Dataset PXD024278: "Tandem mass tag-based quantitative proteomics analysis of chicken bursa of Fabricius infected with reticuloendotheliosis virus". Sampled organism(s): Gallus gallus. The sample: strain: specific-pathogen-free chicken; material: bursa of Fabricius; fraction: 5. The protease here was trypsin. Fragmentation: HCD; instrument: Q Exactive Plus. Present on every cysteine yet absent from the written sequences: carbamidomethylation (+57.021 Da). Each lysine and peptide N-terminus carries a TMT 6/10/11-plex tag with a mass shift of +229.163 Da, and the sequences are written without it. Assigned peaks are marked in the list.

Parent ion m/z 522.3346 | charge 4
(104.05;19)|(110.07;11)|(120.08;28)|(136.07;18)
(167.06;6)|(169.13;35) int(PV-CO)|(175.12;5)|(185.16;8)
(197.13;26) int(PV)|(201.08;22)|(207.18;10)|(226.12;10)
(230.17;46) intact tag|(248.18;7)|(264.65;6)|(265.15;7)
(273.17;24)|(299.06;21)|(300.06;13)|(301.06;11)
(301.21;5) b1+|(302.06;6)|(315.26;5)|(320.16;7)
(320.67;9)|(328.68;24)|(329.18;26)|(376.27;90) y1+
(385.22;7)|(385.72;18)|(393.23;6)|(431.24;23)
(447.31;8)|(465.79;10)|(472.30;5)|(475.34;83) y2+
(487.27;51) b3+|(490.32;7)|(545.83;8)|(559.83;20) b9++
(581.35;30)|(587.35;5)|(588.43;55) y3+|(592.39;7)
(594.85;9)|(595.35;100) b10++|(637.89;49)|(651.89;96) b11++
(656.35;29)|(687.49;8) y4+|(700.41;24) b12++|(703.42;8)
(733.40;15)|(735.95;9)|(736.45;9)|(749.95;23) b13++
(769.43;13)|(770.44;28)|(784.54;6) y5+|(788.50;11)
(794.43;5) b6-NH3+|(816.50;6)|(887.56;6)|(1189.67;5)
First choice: AADPARPPLALPVIVK
Probability correct: 0.99
Lower-ranked matches: none close
Modifications: only the fixed ones
Elemental formula: C92[13C]8H170N22[15N]2O23
Precursor mass error: +0.6 ppm
Matched intensity: 51%
Bond coverage: 9 of 15
Neutral mass: 2085.309 Da